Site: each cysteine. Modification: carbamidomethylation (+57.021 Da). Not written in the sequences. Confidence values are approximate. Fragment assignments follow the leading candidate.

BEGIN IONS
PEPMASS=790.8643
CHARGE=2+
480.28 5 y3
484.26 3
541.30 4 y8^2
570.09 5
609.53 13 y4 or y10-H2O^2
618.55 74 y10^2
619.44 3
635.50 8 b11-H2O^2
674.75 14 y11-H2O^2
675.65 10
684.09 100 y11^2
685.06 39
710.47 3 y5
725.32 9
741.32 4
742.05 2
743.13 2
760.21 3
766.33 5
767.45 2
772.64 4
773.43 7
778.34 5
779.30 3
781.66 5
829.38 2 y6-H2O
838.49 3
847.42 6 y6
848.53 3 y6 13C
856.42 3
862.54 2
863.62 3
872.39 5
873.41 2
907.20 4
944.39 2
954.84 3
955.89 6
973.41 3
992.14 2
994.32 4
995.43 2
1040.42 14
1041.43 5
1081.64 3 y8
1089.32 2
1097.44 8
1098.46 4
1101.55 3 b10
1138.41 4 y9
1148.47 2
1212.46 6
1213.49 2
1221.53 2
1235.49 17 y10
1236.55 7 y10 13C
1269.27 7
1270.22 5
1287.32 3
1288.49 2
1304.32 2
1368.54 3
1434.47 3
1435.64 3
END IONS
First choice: VDMPGSFHTEWFK (99%)
Elemental formula: C74H101N17O20S; Error: +0.7 ppm; Explained intensity: 54%; Precursor neutral mass: 1579.714 Da

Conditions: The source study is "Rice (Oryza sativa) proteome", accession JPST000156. Sample: Oryza sativa. Experimental condition: material: undifferentiated cultured cells; extract: tryptic digest. The sample was digested using trypsin. The instrument in this experiment was LTQ Orbitrap. Fragments were measured at unit resolution, so match them within 0.5 m/z.